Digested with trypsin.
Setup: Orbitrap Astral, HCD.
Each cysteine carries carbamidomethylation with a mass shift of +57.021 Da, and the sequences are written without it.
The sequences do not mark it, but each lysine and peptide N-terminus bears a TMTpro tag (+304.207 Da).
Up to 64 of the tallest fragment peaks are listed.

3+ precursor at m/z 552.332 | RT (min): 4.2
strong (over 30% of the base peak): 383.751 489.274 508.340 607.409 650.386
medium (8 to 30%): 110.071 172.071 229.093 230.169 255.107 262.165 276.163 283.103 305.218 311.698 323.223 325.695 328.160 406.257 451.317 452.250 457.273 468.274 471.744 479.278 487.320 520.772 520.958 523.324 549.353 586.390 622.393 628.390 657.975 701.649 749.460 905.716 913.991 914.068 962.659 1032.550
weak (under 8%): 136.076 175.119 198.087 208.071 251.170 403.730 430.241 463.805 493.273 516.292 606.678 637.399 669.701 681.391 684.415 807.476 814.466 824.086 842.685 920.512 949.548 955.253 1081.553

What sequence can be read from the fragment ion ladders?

The 3+ precursor ion, m/z 552.332, has neutral mass 1653.974 Da.

The y ladder begins at 19.018 (water plus a proton) and is read from the C-terminus:
y1 451.317: +432.299 = K(+304.21)
y2 508.340: +57.023 = G
y3 607.409: +99.069 = V
Interval from the last y ion to the full peptide (MH+): 1047.57 = an unresolved gap

The b-ion series, read from the N-terminus, with a start of 1.007 (one proton):
b1 452.250: +451.243 = M(+15.99) with the terminal +304.21
b3 650.386: +198.136 = a gap consistent with V + V
b4 749.460: +99.074 = V
b6 920.512: +171.052 = a gap that could be G + N

Between the cleavages of b 920.512 and y 607.409, by the precursor mass: 128.07 = a gap that could be Q, or A + G

Reading, N- to C-terminus: M(ox)(198.136 Da)V(171.052 Da)(128.07 Da)VGK (unresolved stretches are given as masses).

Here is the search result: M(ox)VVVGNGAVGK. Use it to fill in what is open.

198.136: VV, 198.137 by calculation
171.052: GN, 171.064 by calculation
128.07: GA, 128.059 by calculation
Calculated mass 1653.973 Da; observed 1653.974 Da.

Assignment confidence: 99%
What each peak is: [(229.093, "internal GNG"), (328.160, "internal VGNG"), (451.317, "y1"), (452.250, "b1"), (487.320, "b2-CH4SO"), (508.340, "y2"), (523.324, "a2"), (586.390, "b3-CH4SO"), (607.409, "y3"), (622.393, "a3"), (650.386, "b3"), (749.460, "b4"), (920.512, "b6")]